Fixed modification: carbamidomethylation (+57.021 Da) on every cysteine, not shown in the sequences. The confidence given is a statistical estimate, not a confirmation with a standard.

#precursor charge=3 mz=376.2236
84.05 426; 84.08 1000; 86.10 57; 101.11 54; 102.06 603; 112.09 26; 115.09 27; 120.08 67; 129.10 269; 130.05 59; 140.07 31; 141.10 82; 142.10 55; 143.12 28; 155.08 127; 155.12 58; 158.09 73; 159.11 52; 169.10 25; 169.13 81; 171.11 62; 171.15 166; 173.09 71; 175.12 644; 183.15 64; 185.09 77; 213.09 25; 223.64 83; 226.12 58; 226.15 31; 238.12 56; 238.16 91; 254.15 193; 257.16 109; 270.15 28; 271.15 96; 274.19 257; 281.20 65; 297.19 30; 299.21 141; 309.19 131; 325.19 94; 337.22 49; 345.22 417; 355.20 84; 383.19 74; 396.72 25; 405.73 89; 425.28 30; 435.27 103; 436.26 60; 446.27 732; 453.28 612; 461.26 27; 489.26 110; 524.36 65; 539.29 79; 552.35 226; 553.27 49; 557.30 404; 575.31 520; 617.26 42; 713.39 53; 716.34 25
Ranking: {"KVAPGVETAVR": "99%"}
Modified residues: none | Molecular formula: C49H87N15O15 | Calculated mass: 1125.6506 Da | Error: -1.4 ppm | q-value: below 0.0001 | Protein's organism: Caulobacter vibrioides | Measured neutral mass: 1125.649 Da
Annotated peaks: [(84.05, "immonium E-H2O"), (84.08, "immonium K-NH3"), (101.11, "a1"), (102.06, "immonium E"), (112.09, "immonium R-NH3"), (141.10, "b3-H2O 2+"), (143.12, "internal-VA-CO"), (155.08, "internal-PG"), (158.09, "y1-NH3"), (169.10, "internal-AP"), (171.11, "internal-VA"), (173.09, "internal-TA"), (175.12, "y1"), (223.64, "y4 2+"), (226.12, "internal-APG"), (254.15, "internal-PGV"), (257.16, "y2-NH3"), (274.19, "y2"), (281.20, "b3-H2O"), (299.21, "b3"), (325.19, "internal-VAPG"), (345.22, "y3"), (383.19, "internal-PGVE"), (405.73, "y8-H2O 2+"), (425.28, "a5"), (435.27, "b5-H2O"), (436.26, "b5-NH3"), (446.27, "y4"), (453.28, "b5"), (524.36, "a6"), (552.35, "b6"), (557.30, "y5-H2O"), (575.31, "y5"), (713.39, "y7-H2O")]

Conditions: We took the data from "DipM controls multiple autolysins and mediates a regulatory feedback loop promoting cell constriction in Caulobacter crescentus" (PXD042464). Biological source: Caulobacter vibrioides. The sample: strain: NA1000 derivative; material: cells; extract: anti-FLAG co-immunoprecipitation after formaldehyde crosslinking. The digest was prepared with trypsin. These are HCD spectra acquired on Q Exactive Plus.